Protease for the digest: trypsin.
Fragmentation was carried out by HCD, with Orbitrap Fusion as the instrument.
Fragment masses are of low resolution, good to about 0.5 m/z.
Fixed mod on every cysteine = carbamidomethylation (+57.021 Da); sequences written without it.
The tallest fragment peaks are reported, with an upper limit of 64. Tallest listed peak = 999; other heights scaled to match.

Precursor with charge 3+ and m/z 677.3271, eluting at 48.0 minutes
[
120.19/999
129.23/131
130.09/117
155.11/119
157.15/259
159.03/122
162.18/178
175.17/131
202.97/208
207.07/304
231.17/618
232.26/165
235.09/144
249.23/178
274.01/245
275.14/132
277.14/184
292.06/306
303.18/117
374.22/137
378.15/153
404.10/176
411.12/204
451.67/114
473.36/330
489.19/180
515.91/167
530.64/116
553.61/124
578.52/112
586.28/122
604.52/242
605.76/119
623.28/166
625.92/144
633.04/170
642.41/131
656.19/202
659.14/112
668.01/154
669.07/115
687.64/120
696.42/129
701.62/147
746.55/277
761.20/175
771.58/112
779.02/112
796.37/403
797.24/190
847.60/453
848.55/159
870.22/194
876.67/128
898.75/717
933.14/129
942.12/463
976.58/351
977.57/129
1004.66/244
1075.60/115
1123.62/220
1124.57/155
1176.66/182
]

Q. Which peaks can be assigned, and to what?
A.
- 876.67: y8
- 1004.66: y9
- 1075.60: y10
- 1176.66: y11
- 696.42: y13 2+
- 761.20: y14 2+
- 796.37: y15 2+
- 870.22: y16 2+
- 898.75: y17 2+
- 942.12: y18 2+
- 235.09: b2
- 292.06: b3
- 207.07: a2
- 120.19: Imm-F

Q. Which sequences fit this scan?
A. {"FSGFAEQSTAQDACAALKK": 0.99}

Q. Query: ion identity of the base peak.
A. Assignment for m/z 120.19: Imm-F, i.e. the immonium ion of phenylalanine.

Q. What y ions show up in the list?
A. y8, y9, y10, y11, y13, y14, y15, y16, y17 and y18.

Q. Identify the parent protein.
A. D-alanyl-D-alanine carboxypeptidase (KEC54_27360, A0AAX3WEG7), residues 466 to 484 (shared; other genes: 2).

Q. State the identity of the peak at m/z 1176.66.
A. m/z 1176.66 is assigned as y11, that is, the last 11 residues (TAQDACAALKK), charge 1+.